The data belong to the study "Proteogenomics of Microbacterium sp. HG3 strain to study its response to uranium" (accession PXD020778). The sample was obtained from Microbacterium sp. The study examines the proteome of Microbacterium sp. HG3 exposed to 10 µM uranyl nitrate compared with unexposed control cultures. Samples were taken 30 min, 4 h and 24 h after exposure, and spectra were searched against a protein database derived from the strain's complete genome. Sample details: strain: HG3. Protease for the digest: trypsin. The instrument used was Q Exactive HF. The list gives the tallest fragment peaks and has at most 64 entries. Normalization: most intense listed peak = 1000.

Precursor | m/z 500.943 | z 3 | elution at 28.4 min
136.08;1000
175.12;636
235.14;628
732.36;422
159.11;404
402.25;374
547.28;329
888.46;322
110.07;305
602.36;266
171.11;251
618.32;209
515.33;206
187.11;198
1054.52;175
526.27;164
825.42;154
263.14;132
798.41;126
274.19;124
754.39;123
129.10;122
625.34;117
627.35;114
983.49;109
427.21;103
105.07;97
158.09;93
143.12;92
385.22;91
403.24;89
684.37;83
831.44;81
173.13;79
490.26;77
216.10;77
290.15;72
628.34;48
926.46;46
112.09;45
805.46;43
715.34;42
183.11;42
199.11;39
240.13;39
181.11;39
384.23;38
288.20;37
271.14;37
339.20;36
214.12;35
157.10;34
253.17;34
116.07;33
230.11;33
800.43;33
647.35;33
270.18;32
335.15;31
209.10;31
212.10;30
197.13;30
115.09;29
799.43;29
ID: LRELDGNTSIQVR
Confidence: 80%
Competing matches: LRELDGNTSLQVR - 15%
Interpreted peaks for the leading candidate: 175.12 is y1 | 274.19 is y2 | 402.25 is y3 | 515.33 is y4 | 602.36 is y5 | 627.35 is b5 | 684.37 is b6 | 798.41 is b7 | 158.09 is y1-NH3 | 385.22 is y3-NH3 | 800.43 is y7-NH3 | 253.17 is b2-NH3 | 112.09 is immonium R-NH3